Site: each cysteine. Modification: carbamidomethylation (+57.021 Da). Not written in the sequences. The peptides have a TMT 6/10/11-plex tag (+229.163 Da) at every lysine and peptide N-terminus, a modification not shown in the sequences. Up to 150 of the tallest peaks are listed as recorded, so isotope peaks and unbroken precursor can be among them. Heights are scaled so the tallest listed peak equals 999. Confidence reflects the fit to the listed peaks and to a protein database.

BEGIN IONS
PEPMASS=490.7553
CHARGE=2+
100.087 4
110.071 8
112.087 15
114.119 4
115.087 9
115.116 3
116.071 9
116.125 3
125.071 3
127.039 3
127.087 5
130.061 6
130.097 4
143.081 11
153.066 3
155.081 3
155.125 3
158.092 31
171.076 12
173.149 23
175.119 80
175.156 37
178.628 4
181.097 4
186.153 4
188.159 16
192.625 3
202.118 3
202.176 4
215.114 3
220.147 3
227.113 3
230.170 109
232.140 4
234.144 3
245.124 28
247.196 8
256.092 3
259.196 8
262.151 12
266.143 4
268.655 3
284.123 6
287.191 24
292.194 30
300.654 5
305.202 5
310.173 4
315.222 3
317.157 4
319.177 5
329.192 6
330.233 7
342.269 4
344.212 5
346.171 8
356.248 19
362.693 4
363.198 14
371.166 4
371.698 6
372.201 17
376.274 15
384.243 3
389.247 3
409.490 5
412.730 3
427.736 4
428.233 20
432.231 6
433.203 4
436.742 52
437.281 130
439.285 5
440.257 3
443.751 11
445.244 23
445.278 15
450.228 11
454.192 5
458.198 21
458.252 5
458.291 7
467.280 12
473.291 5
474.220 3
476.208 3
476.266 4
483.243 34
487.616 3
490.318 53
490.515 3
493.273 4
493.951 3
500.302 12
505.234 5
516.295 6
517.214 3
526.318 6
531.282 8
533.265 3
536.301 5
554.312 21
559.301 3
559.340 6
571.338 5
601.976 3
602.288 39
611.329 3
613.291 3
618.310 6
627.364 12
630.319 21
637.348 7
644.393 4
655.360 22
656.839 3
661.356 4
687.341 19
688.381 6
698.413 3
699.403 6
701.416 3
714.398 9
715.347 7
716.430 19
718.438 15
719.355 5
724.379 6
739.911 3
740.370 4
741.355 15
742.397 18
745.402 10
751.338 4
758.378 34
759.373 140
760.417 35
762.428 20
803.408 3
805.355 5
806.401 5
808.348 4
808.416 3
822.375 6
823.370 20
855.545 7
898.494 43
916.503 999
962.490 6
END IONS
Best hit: GPM(ox)STSR
Estimated probability: 0.90
Not ruled out: -
Mods: oxidation on M3
Chemical formula: C36[13C]4H70N11[15N]O14S
Calculated mass: 979.4960 Da
Error: +0.1 ppm
Bond coverage: 6 of 6
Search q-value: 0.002
Assignments: imm R-NH3 (112.09); y(1)-NH3 (158.09); y(1) (175.12); whole tag (230.17); y(2)-NH3 (245.12); a(1) (259.20); y(2) (262.15); b(1) (287.19); y(3)-NH3 (346.17); a(2) (356.25); y(3) (363.20); b(2) (384.24); y(4)-NH3 (433.20); y(4) (450.23); b(3)-CH4SO (467.28); b(3) (531.28); y(5)-CH4SO (533.27); b(4)-CH4SO (554.31); b(4) (618.31); y(6)-CH4SO (630.32); b(5)-CH4SO (655.36); b(5) (719.36)

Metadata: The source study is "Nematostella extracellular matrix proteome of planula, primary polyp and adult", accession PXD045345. This one is from Nematostella vectensis. Sample conditions: material: decellularized mesoglea (extracellular matrix). The sample was digested using trypsin. For these measurements the instrument was Q Exactive.